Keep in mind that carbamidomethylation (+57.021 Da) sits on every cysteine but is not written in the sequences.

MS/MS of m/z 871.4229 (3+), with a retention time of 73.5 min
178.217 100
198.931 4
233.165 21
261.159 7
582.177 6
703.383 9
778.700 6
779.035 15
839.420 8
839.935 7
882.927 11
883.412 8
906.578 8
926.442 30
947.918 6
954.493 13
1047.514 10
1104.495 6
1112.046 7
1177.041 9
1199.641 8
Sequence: FIEEK(gg)SSFEYGQVNHALAAAMR
Posterior probability: 0.90
Elemental formula: C115H174N32O36S; Calculated mass: 2611.2489 Da; Error: -0.8 ppm; Explained intensity: 39%; Bonds covered: 8 of 21; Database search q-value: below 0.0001; Source protein: Gamma-tubulin complex component 2 (TUBGCP2, Q9BSJ2); Protein positions: 276-297; Observed mass: 2611.247 Da
Peaks accounted for: 233.165 is a2+, 261.159 is b2+, 703.383 is y7+, 839.420 is y15++, 882.927 is y16++, 926.442 is y17++, 954.493 is y9+, 1047.514 is b17++, 1112.046 is y19++

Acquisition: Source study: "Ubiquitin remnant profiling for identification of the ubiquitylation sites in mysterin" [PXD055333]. The biological source of the sample is Homo sapiens. Conditions of this sample: strain: HEK293T; material: cells; genotype: mysterin RING finger mutant (H4014N) overexpression; extract: K-ε-GG ubiquitin remnant peptide enrichment. Digestion was done with trypsin. Instrument used: Orbitrap Fusion Lumos. Fragmentation used: HCD.